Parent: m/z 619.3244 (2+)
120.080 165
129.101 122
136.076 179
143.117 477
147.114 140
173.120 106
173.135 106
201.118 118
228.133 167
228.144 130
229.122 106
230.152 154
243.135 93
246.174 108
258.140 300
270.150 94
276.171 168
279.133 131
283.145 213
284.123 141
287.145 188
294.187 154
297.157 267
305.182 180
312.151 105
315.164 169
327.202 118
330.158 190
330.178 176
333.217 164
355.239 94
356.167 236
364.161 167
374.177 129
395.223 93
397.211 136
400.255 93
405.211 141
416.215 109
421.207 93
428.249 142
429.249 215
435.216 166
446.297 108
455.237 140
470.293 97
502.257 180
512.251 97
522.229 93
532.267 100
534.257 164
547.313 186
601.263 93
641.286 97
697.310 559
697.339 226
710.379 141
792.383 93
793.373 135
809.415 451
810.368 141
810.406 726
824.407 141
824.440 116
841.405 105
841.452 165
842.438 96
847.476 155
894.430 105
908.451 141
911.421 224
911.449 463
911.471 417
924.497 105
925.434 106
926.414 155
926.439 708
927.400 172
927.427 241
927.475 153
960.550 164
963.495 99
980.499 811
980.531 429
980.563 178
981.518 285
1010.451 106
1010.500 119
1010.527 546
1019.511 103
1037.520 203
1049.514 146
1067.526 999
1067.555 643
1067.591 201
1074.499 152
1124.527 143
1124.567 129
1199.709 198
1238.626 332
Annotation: y1-H2O (129.101) | immonium Y (136.076) | y1 (147.114) | b2 (228.133) | y2-H2O (230.152) | y3 (305.182) | b3 (327.202) | b4-NH3 (397.211) | y4-H2O (416.215) | y5 (547.313) | y6 (710.379) | y7 (824.407) | y8-NH3 (894.430) | y8 (911.449) | y9 (1010.527) | b10-NH3 (1074.499) | y10 (1124.567)
Suggested sequence: INVSNYIEGTK
Est. probability: 90%
Runners-up: n/a
Modified residues: none
Calculated monoisotopic mass: 1236.6350 Da
Mass error: -0.6 ppm
Bonds covered: 8 of 10
Protein: M20_dimer domain-containing protein (A0A0K0EFW0)
Species: Strongyloides stercoralis
Observed mass: 1236.634 Da
Residues whose order the peaks leave open: I7-E8, G9-T10

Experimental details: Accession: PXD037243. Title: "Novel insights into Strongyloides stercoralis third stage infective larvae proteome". Taxonomy: Strongyloides stercoralis. 10,000 iL3 lysed in RapiGest/TEAB with sonication; reduced (TCEP), alkylated (iodoacetamide), trypsin-digested, C18 cleanup. Micro-LC (Halo C18) and nano-LC (PepMap C18) with TripleTOF 5600+ DDA; searched with ProteinPilot/Mascot against S. stercoralis UniProt. The sample: material: infective third-stage larvae (iL3); time: 3 days agar plate culture; extract: RapiGest SF in TEAB lysate, tryptic digest. Enzyme: trypsin. The instrument used was TripleTOF 5600.